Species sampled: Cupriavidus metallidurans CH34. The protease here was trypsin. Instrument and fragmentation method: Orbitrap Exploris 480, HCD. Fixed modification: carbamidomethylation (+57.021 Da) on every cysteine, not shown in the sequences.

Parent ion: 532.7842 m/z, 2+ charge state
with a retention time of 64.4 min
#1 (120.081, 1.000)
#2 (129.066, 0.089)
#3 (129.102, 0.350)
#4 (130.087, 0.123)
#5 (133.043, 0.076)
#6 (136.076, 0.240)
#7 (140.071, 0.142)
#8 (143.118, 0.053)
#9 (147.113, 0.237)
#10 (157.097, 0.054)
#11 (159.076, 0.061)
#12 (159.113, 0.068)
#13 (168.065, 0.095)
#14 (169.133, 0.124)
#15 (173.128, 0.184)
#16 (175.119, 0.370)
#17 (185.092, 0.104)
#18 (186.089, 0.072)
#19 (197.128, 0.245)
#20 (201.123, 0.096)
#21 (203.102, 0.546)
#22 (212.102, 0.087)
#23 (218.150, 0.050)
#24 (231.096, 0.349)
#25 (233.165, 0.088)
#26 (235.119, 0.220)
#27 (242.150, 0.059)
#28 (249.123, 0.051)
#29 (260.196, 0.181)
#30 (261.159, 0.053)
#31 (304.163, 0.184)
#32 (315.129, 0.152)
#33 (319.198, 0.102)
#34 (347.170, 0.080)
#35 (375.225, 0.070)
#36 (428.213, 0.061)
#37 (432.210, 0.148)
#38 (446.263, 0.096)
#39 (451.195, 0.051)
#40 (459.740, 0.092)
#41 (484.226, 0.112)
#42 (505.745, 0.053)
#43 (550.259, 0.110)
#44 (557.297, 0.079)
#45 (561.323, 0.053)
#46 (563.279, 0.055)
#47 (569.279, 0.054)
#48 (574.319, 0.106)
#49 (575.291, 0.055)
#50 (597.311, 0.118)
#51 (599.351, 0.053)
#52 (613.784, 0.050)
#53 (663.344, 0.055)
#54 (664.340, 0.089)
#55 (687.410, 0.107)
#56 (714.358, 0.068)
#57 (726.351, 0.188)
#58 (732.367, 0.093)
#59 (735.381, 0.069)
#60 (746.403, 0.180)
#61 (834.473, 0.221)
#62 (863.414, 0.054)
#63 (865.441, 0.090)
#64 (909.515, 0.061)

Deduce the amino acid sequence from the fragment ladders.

Precursor record: m/z 532.7842 | charge 2+ | neutral mass 1063.554 Da.

y series, read from the C-terminus, starting from water plus a proton (19.018):
y1 147.113: +128.095 = K
y2 260.196: +113.083 = L/I
y3 375.225: +115.029 = D
y4 446.263: +71.038 = A
y5 574.319: +128.056 = Q
y6 687.410: +113.091 = L/I
y7 834.473: +147.063 = F
Difference between MH+ and the last y ion: 230.09 = tentatively E + T, order unknown

So far the sequence reads <230.09>FLQADLK, with masses in place of the unread parts. Read L as L or I.

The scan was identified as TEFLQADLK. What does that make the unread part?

230.09 = TE (calculated 230.090)
Whole peptide: calculated 1063.555 Da, measured 1063.554.

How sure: 0.99
Marked peaks:
- F immonium, 120.081
- a2, 203.102
- y1-H2O, 129.102
- b2, 231.096
- y1, 147.113
- y7, 834.473
- y2, 260.196
- internal-QAD, 315.129
- y1-NH3, 130.087
- y6, 687.410
- y5, 574.319
- y4, 446.263
- y5-NH3, 557.297
- y3, 375.225
- internal-LQAD, 428.213
Probable co-eluting peptide: HPSEVLSVGQEITAK, charge 3, m/z 532.29; its peaks: y2 218.150, b2 235.119, y3 319.198, b4 451.195, b5 550.259, y5 561.323, b6 663.344, y7 746.403